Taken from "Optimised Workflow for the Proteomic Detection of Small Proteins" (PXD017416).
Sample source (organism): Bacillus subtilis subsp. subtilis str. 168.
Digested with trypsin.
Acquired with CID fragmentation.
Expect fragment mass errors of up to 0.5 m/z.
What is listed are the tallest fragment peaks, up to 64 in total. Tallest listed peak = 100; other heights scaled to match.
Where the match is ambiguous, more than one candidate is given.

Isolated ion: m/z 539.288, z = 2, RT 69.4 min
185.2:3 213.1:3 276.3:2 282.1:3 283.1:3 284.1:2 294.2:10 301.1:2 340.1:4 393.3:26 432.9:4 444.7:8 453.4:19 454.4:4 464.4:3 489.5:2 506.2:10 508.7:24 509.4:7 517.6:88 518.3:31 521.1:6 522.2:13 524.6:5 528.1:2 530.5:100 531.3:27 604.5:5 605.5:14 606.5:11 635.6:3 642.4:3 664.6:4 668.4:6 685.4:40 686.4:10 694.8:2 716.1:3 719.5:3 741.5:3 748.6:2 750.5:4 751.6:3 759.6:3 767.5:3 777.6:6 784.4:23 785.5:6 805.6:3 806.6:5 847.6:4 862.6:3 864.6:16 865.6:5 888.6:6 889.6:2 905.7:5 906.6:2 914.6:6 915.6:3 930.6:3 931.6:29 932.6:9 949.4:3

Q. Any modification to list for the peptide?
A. Yes, it has carbamylation on the N-terminus.

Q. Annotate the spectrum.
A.
| m/z | ion |
|---|---|
| 294.2 | y2 +FK |
| 393.3 | y3 +V |
| 664.6 | y5 +RD |
| 777.6 | y6 +I |
| 905.7 | y7 +Q |
| 453.4 | y7 2+ |
| 301.1 | b2 +[Carbamyl]-EQ |
| 685.4 | b5 +IRD |
| 784.4 | b6 +V |
| 931.6 | b7 +F |
| 276.3 | y2-H2O |
| 759.6 | y6-H2O |
| 888.6 | y7-NH3 |
| 668.4 | b5-NH3 |
| 767.5 | b6-NH3 |
| 914.6 | b7-NH3 |
| 530.5 | prec-H2O 2+ |
| 686.4 | b5 isotope |
| 785.5 | b6 isotope |
| 889.6 | y7-NH3 isotope |
| 906.6 | y7 isotope |
| 915.6 | b7-NH3 isotope |
| 932.6 | b7 isotope |

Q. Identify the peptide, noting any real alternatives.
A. [Carbamyl]-EQIRDVFK (85%) or other (15%)